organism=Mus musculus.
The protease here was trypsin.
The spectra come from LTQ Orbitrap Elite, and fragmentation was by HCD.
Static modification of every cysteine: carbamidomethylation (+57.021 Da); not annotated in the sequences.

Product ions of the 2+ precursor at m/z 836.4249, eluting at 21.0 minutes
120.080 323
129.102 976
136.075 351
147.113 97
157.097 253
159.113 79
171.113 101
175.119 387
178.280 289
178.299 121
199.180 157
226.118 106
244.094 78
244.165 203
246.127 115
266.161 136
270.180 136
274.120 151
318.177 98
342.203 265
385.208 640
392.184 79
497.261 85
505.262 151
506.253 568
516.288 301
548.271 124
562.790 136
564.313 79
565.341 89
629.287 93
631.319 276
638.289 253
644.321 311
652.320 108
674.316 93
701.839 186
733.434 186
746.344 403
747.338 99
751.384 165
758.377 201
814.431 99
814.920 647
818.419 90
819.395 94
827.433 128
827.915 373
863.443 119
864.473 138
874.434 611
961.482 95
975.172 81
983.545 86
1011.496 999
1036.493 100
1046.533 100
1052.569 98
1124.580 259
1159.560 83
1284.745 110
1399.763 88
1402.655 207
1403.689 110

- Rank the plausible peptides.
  {"[Carbamyl]-LIDYIHKDDNVQR": 0.90}

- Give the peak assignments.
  {"175.119": "y1", "516.288": "y4", "631.319": "y5", "746.344": "y6", "874.434": "y7", "1011.496": "y8", "506.253": "y8²⁺", "1124.580": "y9", "562.790": "y9²⁺", "644.321": "y10²⁺", "1402.655": "y11", "701.839": "y11²⁺", "758.377": "y12²⁺", "157.097": "b1", "270.180": "b2", "385.208": "b3", "548.271": "b4", "129.102": "a1", "827.433": "precursor-H2O²⁺", "827.915": "precursor-NH3²⁺", "266.161": "internal-HK", "392.184": "internal-IDY", "505.262": "internal-IDYI", "136.075": "immonium Y"}

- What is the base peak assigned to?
  m/z 1011.496 is identified as y8, representing the last 8 residues (HKDDNVQR), charge 1+.